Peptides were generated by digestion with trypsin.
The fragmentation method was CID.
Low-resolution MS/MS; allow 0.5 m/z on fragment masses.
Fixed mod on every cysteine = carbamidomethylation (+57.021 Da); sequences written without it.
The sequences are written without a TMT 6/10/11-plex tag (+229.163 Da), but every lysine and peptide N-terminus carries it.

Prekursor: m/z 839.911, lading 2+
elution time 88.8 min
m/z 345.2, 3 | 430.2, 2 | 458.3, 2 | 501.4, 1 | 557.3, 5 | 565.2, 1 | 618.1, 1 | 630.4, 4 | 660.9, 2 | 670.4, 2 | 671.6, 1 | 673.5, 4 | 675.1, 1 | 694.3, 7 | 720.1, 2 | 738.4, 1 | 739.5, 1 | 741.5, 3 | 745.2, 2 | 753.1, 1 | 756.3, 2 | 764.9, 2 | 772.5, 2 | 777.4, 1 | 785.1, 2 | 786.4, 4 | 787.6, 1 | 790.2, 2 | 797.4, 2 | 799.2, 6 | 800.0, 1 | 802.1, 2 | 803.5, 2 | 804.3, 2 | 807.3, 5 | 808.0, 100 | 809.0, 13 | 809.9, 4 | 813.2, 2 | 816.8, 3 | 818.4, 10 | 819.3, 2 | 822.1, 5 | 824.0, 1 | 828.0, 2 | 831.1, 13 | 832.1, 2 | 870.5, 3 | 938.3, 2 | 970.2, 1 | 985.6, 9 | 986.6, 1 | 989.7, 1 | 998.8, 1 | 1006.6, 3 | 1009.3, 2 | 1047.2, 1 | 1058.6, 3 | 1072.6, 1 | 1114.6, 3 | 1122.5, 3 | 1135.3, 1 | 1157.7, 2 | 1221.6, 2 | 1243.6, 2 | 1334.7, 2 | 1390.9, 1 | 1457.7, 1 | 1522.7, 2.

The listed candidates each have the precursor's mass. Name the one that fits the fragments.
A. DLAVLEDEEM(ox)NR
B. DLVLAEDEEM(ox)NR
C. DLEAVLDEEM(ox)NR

Option B: DLVLAEDEEM(ox)NR. A count of matched b and y ions gives 14 for A, 18 for B and 12 for C.

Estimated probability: 0.99
Peak assignments:
y5+ 694.3
y8+ 1009.3
y9+ 1122.5
y10+ 1221.6
b1+ 345.2
b3+ 557.3
b4+ 670.4
b5+ 741.5
b6+ 870.5
b7+ 985.6
b8+ 1114.6
b9+ 1243.6
precursor-H2O++ 831.1
b4+ M+1 671.6
b7+ M+1 986.6